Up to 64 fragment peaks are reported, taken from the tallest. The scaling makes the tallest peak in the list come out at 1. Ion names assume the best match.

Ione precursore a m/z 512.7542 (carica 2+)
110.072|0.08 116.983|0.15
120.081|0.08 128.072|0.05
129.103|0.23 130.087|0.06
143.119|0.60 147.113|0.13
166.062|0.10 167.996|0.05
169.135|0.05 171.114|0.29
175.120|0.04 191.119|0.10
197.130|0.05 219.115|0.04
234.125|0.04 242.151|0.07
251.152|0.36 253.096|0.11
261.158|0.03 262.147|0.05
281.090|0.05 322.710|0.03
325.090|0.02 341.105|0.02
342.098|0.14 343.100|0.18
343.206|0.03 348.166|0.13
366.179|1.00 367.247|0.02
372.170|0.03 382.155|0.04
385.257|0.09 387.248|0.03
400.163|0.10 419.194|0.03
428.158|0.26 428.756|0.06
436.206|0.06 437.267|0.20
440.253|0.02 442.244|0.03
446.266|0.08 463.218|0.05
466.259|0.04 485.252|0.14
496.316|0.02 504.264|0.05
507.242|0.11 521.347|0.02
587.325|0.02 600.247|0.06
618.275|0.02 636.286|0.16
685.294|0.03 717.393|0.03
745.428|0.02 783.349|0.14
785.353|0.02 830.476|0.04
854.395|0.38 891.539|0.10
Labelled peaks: 147.11 y(1); 436.21 y(4); 507.24 y(5); 636.29 y(6); 783.35 y(7); 854.40 y(8); 171.11 b(2); 242.15 b(3); 129.10 y(1)-H2O; 130.09 y(1)-NH3; 618.28 y(6)-H2O; 143.12 a(2); 419.19 int(AFEA); 120.08 imm(F)
What it could be:
#1 AVAFEASSDK [0.99]
Mods: none
Matched intensity: 34%
Cleavages seen: 6 of 9
Stretches of unproven order: A1-V2, S7-D9

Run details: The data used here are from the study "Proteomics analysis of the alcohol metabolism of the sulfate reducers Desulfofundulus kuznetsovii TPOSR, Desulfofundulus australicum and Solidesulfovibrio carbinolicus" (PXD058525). Recorded for this sample: material: cells; genotype: wild type; treatment: electron donor: methanol; dose: 20 mM; medium: sulfate basal medium with cobalt and vitamin B12; time: mid-exponential phase. The digesting enzyme was trypsin. Run on Orbitrap Exploris 480, fragmented with HCD.